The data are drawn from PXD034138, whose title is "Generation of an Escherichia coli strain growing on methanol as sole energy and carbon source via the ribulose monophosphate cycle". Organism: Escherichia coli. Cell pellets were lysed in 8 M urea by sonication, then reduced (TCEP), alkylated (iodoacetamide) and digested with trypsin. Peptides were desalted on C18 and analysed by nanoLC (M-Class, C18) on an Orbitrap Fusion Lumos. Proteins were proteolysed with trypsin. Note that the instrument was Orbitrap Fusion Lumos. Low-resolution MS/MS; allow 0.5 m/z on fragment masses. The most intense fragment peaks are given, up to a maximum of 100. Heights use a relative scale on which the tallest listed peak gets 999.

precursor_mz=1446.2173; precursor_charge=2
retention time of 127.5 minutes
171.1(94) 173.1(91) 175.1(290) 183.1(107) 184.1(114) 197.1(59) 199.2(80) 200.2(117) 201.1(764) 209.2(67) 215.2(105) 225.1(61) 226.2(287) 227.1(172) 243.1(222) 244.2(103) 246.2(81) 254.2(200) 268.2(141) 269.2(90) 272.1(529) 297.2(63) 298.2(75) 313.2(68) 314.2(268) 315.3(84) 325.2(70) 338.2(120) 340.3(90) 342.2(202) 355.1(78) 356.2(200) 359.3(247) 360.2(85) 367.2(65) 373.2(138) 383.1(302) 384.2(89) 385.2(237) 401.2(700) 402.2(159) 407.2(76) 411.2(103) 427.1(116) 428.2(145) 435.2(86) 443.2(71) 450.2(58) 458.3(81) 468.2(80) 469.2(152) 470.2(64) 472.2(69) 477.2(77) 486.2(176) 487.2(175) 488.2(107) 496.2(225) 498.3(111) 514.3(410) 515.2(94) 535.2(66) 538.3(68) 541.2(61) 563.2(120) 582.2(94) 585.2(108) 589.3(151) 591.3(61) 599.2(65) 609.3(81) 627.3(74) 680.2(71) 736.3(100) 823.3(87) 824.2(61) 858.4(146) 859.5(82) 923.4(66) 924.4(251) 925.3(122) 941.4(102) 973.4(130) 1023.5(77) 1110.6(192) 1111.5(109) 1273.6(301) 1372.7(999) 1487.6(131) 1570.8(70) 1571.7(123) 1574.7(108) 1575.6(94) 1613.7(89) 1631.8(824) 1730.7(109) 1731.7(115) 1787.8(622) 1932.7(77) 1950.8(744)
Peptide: EAAEILAKDYGVGSDVYSVTSFTELAR [99%]
Mods: none
Calculated mass: 2890.4236 Da
Cleavages seen: 21 of 26
Source protein: Pyruvate dehydrogenase E1 component (aceE, P0AFG9)
Protein positions: 741-767
Organism: Escherichia coli
Neutral mass: 2890.420 Da
Stretches of unproven order: E1-A2, A7-D9, V19-T20, T23-E24
Marked peaks: y12 (1372.7); y15 (1631.8); b2 (201.1); y18 (1950.8); b4 (401.2); y17 (1787.8); b3 (272.1); b5 (514.3); b4-H2O (383.1); y11 (1273.6); y1 (175.1); y8 or b9-NH3 (924.4); y3 (359.3); b5-H2O (496.2); y3-NH3 (342.2); b3-H2O (254.2); y10 (1110.6); a5 (486.2); b4 isotope (402.2); y5 (589.3); a4 (373.2); y13 (1487.6); y16 isotope (1731.7); y16 (1730.7); y10 isotope (1111.5); y14 (1574.7); b2-H2O (183.1); b9 (941.4); y6 (736.3); b5 isotope (515.2); y14 isotope (1575.6); a2 (173.1); b4-H2O isotope (384.2); y7 (823.3); y3 isotope (360.2); b6-H2O (609.3); y2 (246.2); y9 (1023.5); b6 (627.3); b7-H2O (680.2); b9-H2O (923.4); a6 (599.2)